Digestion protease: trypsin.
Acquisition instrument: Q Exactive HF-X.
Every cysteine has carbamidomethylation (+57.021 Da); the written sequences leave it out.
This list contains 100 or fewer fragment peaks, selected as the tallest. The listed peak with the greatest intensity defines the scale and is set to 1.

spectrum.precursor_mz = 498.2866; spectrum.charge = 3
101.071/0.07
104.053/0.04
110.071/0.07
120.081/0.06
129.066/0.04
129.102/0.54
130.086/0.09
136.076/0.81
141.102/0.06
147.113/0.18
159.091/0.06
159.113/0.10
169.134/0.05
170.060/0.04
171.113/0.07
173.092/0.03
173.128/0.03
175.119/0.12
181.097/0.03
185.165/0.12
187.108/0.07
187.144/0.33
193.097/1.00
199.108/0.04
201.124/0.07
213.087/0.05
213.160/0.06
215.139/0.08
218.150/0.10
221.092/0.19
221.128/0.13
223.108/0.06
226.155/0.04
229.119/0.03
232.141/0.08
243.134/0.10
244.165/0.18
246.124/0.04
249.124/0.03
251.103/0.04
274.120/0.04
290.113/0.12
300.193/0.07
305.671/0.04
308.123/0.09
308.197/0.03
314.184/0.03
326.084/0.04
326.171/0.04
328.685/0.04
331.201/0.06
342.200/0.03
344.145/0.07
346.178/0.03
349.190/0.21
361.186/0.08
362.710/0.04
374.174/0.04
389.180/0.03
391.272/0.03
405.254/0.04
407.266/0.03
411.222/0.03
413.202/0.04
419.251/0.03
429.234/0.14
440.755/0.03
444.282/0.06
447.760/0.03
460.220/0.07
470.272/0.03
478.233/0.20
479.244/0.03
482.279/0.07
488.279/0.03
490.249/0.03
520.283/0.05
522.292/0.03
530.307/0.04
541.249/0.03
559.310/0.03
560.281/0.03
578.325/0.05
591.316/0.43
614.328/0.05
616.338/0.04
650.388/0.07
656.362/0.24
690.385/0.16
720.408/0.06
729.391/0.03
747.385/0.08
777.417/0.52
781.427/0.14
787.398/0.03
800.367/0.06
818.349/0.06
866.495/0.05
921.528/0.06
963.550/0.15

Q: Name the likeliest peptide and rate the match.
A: KSWKPPIPDLSPK
How sure: 0.99

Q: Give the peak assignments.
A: 147.113 [y1], 244.165 [y2], 331.201 [y3], 444.282 [y4], 559.310 [y5], 656.362 [y6], 328.685 [y6^2], 866.495 [y8], 963.550 [y9], 482.279 [y9^2], 530.307 [b4], 314.184 [b5^2], 362.710 [b6^2], 419.251 [b7^2], 129.102 [y1-18], 130.086 [y1-17], 226.155 [y2-18], 199.108 [b2-17], 193.097 [b3-17^2], 305.671 [b5-17^2], 616.338 [b11-18^2], 308.197 [internal PPI], 326.171 [internal IPD], 413.202 [internal PDLS], 159.091 [imm. W]
Apparently also in the isolation window: GYSVIEMAK [z=2] - 218.150 [y2], 221.092 [b2], 308.123 [b3], 349.190 [y3], 478.233 [y4], 591.316 [y5], 690.385 [y6], 777.417 [y7]